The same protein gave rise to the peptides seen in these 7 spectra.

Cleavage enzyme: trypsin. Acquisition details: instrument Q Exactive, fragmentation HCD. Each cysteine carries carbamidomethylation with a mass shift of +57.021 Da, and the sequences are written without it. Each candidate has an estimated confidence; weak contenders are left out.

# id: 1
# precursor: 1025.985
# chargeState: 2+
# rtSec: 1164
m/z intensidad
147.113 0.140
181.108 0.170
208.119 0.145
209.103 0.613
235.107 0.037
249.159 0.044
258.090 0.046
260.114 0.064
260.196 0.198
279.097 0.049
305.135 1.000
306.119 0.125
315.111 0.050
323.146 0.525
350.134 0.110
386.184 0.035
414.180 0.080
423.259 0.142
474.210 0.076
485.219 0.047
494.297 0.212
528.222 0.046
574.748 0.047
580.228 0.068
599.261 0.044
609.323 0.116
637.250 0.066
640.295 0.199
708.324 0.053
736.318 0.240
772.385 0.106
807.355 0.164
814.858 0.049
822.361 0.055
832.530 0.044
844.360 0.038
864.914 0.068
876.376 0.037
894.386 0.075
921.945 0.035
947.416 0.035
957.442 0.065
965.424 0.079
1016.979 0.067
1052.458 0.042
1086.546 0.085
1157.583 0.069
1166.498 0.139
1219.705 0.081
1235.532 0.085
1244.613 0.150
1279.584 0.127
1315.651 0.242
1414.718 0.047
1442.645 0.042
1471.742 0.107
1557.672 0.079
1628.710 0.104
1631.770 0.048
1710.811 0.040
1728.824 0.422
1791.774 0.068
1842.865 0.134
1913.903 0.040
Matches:
* HANPCGVASASNIYDAYIK (near certain, 99%)
Marked peaks: 147.113 y1; 260.196 y2; 423.259 y3; 494.297 y4; 609.323 y5; 772.385 y6; 1086.546 y9; 1157.583 y10; 1244.613 y11; 1315.651 y12; 1414.718 y13; 1471.742 y14; 1631.770 y15; 1728.824 y16; 864.914 y16²⁺; 1842.865 y17; 921.945 y17²⁺; 1913.903 y18; 209.103 b2; 323.146 b3; 580.228 b5; 637.250 b6; 736.318 b7; 807.355 b8; 894.386 b9; 965.424 b10; 1052.458 b11; 1166.498 b12; 1279.584 b13; 640.295 b13²⁺; 1442.645 b14; 1557.672 b15; 1628.710 b16; 814.858 b16²⁺; 1791.774 b17; 1710.811 y16-H2O; 305.135 b3-H2O; 306.119 b3-NH3; 876.376 b9-H2O; 947.416 b10-H2O; 474.210 b10-H2O²⁺; 574.748 b12-H2O²⁺; 181.108 a2; 708.324 a7; 1016.979 prec-H2O²⁺; 235.107 AY internal; 258.090 PC internal; 279.097 YD internal; 315.111 PCG internal; 350.134 YDA internal; 414.180 PCGV internal; 485.219 PCGVA internal

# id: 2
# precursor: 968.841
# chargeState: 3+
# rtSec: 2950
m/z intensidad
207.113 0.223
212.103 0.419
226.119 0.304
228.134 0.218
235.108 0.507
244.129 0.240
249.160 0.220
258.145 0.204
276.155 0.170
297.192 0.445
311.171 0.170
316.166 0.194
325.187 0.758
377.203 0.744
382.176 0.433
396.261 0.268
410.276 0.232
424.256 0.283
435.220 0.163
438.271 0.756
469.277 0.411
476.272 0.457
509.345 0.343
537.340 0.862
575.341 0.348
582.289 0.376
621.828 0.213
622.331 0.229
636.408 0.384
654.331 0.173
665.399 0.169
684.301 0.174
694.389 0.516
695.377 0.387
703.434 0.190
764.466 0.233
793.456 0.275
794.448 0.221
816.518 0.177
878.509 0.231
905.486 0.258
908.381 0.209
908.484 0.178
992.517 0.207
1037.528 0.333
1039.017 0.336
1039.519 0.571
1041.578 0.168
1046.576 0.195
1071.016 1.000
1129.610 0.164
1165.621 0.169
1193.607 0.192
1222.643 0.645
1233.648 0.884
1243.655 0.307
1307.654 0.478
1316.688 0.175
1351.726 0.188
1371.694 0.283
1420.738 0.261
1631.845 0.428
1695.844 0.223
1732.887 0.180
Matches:
* VPGGLLVQNYNSELLNM[Oxidation]DDLKVVTEK (very likely, 95%)
Marked peaks: 276.155 y2; 377.203 y3; 476.272 y4; 575.341 y5; 703.434 y6; 816.518 y7; 1046.576 y9; 1193.607 y10; 1307.654 y11; 654.331 y11²⁺; 1420.738 y12; 1071.016 y18²⁺; 311.171 b4; 424.256 b5; 537.340 b6; 636.408 b7; 764.466 b8; 878.509 b9; 1041.578 b10; 1371.694 b13; 258.145 y2-H2O; 1129.610 y10-CH4SO; 1243.655 y11-CH4SO; 622.331 y11-CH4SO²⁺; 396.261 a5; 509.345 a6; 212.103 PGG internal; 228.134 GGL internal; 325.187 PGGL internal; 438.271 PGGLL internal

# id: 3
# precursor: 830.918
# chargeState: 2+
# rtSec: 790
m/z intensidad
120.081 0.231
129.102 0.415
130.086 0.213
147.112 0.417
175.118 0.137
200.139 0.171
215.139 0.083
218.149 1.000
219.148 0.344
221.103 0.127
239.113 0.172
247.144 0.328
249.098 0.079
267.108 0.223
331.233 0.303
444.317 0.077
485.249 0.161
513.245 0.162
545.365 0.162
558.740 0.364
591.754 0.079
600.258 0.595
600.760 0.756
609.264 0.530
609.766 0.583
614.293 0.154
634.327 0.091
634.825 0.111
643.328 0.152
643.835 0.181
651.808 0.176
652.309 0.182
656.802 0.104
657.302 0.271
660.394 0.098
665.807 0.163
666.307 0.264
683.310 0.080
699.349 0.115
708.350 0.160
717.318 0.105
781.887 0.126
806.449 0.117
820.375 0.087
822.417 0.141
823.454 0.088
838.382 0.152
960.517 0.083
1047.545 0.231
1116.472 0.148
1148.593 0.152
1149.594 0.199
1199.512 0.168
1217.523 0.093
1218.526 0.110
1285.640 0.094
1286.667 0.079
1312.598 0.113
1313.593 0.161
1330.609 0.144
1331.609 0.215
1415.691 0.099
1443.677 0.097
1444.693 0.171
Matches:
* VFEHTSHYDTLIAK (near certain, 99%)
Marked peaks: 147.112 y1; 218.149 y2; 331.233 y3; 444.317 y4; 545.365 y5; 660.394 y6; 823.454 y7; 960.517 y8; 1047.545 y9; 1148.593 y10; 1285.640 y11; 643.328 y11²⁺; 247.144 b2; 513.245 b4; 614.293 b5; 838.382 b7; 1116.472 b9; 558.740 b9²⁺; 1217.523 b10; 609.264 b10²⁺; 1330.609 b11; 665.807 b11²⁺; 1443.677 b12; 129.102 y1-H2O; 130.086 y1-NH3; 200.139 y2-H2O; 634.327 y11-H2O²⁺; 683.310 b6-H2O; 820.375 b7-H2O; 1199.512 b10-H2O; 600.258 b10-H2O²⁺; 1312.598 b11-H2O; 656.802 b11-H2O²⁺; 219.148 a2; 485.249 a4; 1415.691 a12; 215.139 TL internal; 221.103 HT-H2O internal; 239.113 HT internal; 249.098 EH-H2O internal; 267.108 EH internal; 120.081 immonium F; 600.760 b10-H2O²⁺ 13C; 609.766 b10²⁺ 13C; 634.825 y11-H2O²⁺ 13C; 643.835 y11²⁺ 13C; 666.307 b11²⁺ 13C; 1149.594 y10 13C; 1218.526 b10 13C; 1313.593 b11-H2O 13C; 1331.609 b11 13C

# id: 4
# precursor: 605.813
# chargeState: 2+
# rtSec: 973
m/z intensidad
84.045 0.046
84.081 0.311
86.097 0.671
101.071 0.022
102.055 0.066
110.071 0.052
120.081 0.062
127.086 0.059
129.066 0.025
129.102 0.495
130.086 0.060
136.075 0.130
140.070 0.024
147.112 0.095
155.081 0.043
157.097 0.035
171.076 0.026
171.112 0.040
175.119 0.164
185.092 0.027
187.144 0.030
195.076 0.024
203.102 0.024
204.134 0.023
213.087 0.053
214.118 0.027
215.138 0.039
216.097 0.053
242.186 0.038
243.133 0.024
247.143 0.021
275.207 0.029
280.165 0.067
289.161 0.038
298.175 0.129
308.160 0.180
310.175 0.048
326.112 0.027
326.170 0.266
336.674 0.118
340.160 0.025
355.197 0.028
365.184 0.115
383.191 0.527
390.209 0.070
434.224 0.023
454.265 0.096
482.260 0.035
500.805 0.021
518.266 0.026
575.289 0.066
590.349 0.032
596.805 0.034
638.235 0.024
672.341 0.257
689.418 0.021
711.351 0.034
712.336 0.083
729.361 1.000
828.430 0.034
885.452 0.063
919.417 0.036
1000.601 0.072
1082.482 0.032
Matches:
* [Gln->pyro-Glu]-QTIGVGPGQTNR (near certain, 99%)
Marked peaks: 175.119 y1; 289.161 y2; 390.209 y3; 518.266 y4; 575.289 y5; 672.341 y6; 336.674 y6²⁺; 729.361 y7; 365.184 y7²⁺; 828.430 y8; 885.452 y9; 213.087 b2; 326.170 b3; 383.191 b4; 482.260 b5; 711.351 y7-H2O; 712.336 y7-NH3; 434.224 y9-H2O²⁺; 195.076 b2-H2O; 308.160 b3-H2O; 84.045 a1; 185.092 a2; 298.175 a3; 355.197 a4; 454.265 a5; 596.805 prec-H2O²⁺; 127.086 GP-CO internal; 129.102 GV-CO internal; 155.081 GP internal; 157.097 GV internal; 171.112 IG internal; 187.144 TI-CO internal; 214.118 GVG internal; 215.138 TI internal; 216.097 TN internal; 340.160 GPGQ internal; 86.097 immonium L/I; 101.071 immonium Q

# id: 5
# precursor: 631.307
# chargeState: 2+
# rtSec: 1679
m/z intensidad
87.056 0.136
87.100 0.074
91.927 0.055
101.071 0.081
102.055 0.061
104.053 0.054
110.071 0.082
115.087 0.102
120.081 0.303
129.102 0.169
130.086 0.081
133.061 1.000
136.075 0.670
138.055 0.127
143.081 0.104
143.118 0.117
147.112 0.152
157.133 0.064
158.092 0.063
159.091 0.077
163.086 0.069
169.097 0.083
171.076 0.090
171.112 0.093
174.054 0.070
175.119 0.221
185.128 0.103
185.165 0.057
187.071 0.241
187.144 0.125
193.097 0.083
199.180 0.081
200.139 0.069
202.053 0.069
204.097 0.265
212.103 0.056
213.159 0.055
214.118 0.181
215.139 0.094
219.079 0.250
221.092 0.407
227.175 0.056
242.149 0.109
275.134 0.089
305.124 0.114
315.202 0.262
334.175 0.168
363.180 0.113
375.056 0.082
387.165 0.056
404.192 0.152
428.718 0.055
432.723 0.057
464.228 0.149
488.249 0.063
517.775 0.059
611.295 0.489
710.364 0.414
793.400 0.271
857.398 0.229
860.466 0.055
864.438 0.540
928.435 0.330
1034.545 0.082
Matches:
* YGIAM[Oxidation]VFTGMR (near certain, 99%)
Marked peaks: 175.119 y1; 363.180 y3; 464.228 y4; 611.295 y5; 710.364 y6; 857.398 y7; 928.435 y8; 221.092 b2; 334.175 b3; 158.092 y1-NH3; 793.400 y7-CH4SO; 864.438 y8-CH4SO; 1034.545 y10-CH4SO; 488.249 b5-CH4SO; 193.097 a2; 242.149 GIA internal; 104.053 immonium M; 120.081 immonium F; 136.075 immonium Y

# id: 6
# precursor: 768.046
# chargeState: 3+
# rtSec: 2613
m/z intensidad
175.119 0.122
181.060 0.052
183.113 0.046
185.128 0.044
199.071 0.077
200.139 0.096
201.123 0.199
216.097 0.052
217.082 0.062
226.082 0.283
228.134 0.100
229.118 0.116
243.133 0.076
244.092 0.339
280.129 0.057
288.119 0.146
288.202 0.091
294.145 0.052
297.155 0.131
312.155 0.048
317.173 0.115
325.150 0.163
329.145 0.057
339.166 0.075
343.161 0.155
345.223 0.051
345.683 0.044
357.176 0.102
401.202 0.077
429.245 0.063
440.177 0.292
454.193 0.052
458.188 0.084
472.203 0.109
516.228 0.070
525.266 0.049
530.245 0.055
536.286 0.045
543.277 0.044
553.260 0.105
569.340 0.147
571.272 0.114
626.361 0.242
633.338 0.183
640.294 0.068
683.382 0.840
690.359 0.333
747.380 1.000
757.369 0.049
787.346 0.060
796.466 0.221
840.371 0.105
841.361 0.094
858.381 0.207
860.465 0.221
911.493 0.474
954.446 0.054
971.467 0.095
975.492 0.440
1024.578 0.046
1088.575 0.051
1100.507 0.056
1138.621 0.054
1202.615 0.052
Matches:
* ENVDLSEAIENIDIGGPTM[Oxidation]IR (near certain, 99%)
Marked peaks: 175.119 y1; 288.202 y2; 536.286 y4; 633.338 y5; 317.173 y5²⁺; 690.359 y6; 345.683 y6²⁺; 747.380 y7; 860.465 y8; 975.492 y9; 1088.575 y10; 1202.615 y11; 244.092 b2; 343.161 b3; 458.188 b4; 571.272 b5; 787.346 b7; 858.381 b8; 971.467 b9; 1100.507 b10; 569.340 y5-CH4SO; 626.361 y6-CH4SO; 683.382 y7-CH4SO; 796.466 y8-CH4SO; 911.493 y9-CH4SO; 1024.578 y10-CH4SO; 1138.621 y11-CH4SO; 226.082 b2-H2O; 325.150 b3-H2O; 440.177 b4-H2O; 553.260 b5-H2O; 640.294 b6-H2O; 840.371 b8-H2O; 841.361 b8-NH3; 954.446 b9-NH3; 216.097 a2; 543.277 a5; 183.113 LS-H2O internal; 185.128 AI internal; 199.071 SE-H2O internal; 200.139 NI-CO internal; 201.123 LS internal; 217.082 SE internal; 228.134 NI internal; 229.118 DL internal; 243.133 IE internal; 288.119 SEA internal; 329.145 NVD internal; 339.166 IEN-H2O internal; 357.176 IEN internal; 401.202 LSEA internal; 472.203 ENID internal

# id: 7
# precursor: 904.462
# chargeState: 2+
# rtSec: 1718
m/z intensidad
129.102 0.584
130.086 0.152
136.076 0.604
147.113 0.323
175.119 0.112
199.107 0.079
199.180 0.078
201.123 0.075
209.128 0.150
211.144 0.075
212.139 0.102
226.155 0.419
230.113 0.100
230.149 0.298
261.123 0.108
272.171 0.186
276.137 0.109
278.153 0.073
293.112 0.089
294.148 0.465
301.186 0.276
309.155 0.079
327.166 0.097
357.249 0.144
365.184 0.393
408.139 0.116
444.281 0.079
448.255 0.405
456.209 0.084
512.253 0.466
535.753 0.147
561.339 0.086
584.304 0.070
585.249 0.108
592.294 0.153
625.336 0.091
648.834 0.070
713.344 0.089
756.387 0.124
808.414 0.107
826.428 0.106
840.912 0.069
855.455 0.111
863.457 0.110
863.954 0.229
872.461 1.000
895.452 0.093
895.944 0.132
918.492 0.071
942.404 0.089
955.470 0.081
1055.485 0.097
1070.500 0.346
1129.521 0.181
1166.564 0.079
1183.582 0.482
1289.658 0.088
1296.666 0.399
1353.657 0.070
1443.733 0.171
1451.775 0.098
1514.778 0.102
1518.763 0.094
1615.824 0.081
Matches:
* KPTQEELEDLIFAM[Oxidation]K (near certain, 99%)
Marked peaks: 147.113 y1; 294.148 y2; 365.184 y3; 512.253 y4; 625.336 y5; 1353.657 y11; 226.155 b2; 584.304 b5; 713.344 b6; 826.428 b7; 955.470 b8; 1070.500 b9; 535.753 b9²⁺; 1183.582 b10; 592.294 b10²⁺; 1296.666 b11; 648.834 b11²⁺; 1443.733 b12; 1514.778 b13; 129.102 y1-H2O; 130.086 y1-NH3; 230.149 y2-CH4SO; 276.137 y2-H2O; 301.186 y3-CH4SO; 448.255 y4-CH4SO; 561.339 y5-CH4SO; 918.492 y8-CH4SO; 1289.658 y11-CH4SO; 1518.763 y13-CH4SO; 1615.824 y14-CH4SO; 209.128 b2-NH3; 808.414 b7-H2O; 1166.564 b10-NH3; 872.461 prec-CH4SO²⁺; 895.452 prec-H2O²⁺; 895.944 prec-NH3²⁺; 199.107 PT internal; 230.113 TQ internal; 309.155 PTQ-H2O internal; 327.166 PTQ internal; 456.209 PTQE internal; 585.249 PTQEE internal

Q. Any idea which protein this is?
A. Bifunctional purine biosynthesis protein PurH (purH, A3DEU9, Acetivibrio thermocellus).

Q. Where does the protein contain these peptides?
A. ENVDLSEAIENIDIGGPTMIR (112-132), VFEHTSHYDTLIAK (175-188), HANPCGVASASNIYDAYIK (275-293), VPGGLLVQNYNSELLNMDDLKVVTEK (370-395), KPTQEELEDLIFAMK (396-410), QTIGVGPGQTNR (427-438), YGIAMVFTGMR (500-510).

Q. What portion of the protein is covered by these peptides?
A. Covered: 118 of 514 residues = 23%.